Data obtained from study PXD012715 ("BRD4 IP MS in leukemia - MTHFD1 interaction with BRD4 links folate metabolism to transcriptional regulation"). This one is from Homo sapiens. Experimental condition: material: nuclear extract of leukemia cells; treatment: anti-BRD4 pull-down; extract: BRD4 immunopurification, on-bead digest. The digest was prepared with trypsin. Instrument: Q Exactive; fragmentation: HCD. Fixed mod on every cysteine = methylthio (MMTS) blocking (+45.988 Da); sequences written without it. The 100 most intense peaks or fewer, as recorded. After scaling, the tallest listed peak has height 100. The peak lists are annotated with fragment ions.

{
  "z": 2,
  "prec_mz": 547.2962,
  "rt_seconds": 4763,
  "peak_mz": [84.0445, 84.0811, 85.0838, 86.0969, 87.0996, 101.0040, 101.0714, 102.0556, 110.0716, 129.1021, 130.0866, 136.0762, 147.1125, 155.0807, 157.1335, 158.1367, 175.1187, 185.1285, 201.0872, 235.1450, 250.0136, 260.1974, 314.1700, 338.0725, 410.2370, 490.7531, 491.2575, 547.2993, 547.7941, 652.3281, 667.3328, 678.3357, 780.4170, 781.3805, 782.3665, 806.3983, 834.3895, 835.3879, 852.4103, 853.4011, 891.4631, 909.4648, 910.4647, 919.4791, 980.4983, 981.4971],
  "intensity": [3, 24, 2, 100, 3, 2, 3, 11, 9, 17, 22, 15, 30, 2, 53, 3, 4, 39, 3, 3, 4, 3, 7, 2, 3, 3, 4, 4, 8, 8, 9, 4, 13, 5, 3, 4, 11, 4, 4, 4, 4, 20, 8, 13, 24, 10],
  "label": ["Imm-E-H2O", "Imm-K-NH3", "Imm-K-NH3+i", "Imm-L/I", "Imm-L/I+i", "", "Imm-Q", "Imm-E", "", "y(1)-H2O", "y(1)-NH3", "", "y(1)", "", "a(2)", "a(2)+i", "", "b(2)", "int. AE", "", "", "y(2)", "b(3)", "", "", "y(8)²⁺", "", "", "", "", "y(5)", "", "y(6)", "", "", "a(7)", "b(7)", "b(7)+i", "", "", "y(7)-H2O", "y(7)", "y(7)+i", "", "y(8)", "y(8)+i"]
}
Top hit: LAELQEQLK with a sodium ion in place of a proton (+21.982 Da) (unlocalised)
P(correct): 0.90
Other contenders: none in contention